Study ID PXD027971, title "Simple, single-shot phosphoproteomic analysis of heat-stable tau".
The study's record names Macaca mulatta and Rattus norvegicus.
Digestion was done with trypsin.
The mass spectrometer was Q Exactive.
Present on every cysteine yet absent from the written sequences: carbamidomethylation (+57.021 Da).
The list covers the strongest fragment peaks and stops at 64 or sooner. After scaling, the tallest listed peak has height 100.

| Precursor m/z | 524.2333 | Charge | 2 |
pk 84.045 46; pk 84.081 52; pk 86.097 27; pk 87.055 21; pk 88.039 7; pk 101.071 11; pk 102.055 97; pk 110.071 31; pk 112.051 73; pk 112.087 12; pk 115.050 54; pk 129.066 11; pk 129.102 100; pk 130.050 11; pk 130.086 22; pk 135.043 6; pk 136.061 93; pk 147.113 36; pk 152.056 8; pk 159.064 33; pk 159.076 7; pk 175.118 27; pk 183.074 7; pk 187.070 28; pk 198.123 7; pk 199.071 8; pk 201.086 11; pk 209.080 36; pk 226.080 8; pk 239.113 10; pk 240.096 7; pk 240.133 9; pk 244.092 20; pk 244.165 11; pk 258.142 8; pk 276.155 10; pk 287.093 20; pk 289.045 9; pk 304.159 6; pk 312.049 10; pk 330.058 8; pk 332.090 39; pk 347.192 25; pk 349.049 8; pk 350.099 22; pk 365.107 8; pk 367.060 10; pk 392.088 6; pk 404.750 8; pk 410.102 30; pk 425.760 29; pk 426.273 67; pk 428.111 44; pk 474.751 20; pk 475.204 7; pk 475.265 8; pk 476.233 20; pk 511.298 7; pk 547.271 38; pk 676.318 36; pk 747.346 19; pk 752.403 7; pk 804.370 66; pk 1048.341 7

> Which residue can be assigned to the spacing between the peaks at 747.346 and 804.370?
The distance between the peaks is 57.024, which fits the residue mass of glycine (G), 57.021.

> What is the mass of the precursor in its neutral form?
It comes to 1046.452 Da, via (m/z − 1.00728) × 2.

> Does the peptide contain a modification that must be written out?
No reportable modification.

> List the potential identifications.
{"GGEGAEAEAEK": 0.99}

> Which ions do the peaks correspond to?
y1 (147.113), y2 (276.155), y3 (347.192), y4 (476.233), y5 (547.271), y6 (676.318), y7 (747.346), y8 (804.370), b2 (115.050), b3 (244.092), y1-H2O (129.102), y1-NH3 (130.086), y2-H2O (258.142), b3-H2O (226.080), a2 (87.055), immonium E-H2O (84.045), immonium K-NH3 (84.081), immonium E (102.055)

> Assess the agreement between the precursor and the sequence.
Error +0.4 ppm vs. calculated m/z 524.2331.